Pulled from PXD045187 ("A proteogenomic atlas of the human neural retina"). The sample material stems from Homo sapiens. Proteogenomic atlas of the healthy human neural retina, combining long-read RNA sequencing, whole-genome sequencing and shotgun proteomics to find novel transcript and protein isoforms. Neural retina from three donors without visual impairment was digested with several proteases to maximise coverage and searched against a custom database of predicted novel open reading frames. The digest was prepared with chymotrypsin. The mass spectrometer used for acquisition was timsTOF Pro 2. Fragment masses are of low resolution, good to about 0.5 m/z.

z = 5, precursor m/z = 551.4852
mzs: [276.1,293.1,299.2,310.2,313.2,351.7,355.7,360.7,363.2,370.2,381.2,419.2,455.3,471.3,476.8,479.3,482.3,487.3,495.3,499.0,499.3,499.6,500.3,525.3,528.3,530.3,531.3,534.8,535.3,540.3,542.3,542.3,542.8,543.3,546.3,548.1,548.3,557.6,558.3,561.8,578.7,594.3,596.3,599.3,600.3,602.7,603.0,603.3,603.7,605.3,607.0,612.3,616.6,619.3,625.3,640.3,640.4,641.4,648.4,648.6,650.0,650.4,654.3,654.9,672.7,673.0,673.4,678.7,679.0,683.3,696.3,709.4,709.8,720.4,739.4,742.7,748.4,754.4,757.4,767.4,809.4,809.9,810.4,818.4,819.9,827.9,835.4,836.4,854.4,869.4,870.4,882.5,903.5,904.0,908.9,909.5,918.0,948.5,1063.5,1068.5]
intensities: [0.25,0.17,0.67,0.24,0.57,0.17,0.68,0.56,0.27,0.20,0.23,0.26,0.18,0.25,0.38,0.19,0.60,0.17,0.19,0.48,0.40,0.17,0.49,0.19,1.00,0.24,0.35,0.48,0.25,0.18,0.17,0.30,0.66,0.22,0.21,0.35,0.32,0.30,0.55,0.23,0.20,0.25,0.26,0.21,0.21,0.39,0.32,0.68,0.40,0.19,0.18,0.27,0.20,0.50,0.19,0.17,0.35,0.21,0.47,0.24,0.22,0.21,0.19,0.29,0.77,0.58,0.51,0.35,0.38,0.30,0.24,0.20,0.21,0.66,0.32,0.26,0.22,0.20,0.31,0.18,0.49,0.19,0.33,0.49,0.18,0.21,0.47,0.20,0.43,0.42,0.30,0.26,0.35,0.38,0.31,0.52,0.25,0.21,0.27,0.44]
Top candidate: HKDFPIAKGERQSPVDIDTHTAKY
Confidence: 0.99
Chemical formula: C122H189N35O38; Mass error: -1.3 ppm; Matched intensity: 23%; Cleavages seen: 11 of 23; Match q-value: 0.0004; Protein match: Carbonic anhydrase 2 (CA2, P00918); Observed mass: 2752.390 Da
Peak assignments:
- 528.3: b4
- 720.4: y6
- 482.3: y4
- 313.2: b5(2+)
- 619.3: y5
- 809.4: b7
- 835.4: y7
- 1068.5: b19(2+)
- 548.1: p-H2O(5+)
- 903.5: b16(2+)
- 908.9: y16(2+)
- 1063.5: y9
- 363.2: b3-H2O or y3-H2O
- 310.2: y2
- 381.2: y3 or b3
- 948.5: y8
- 836.4: y7 M+1
- 625.3: b5
- 640.3: b11(2+) or b17(3+)
- 293.1: y2-NH3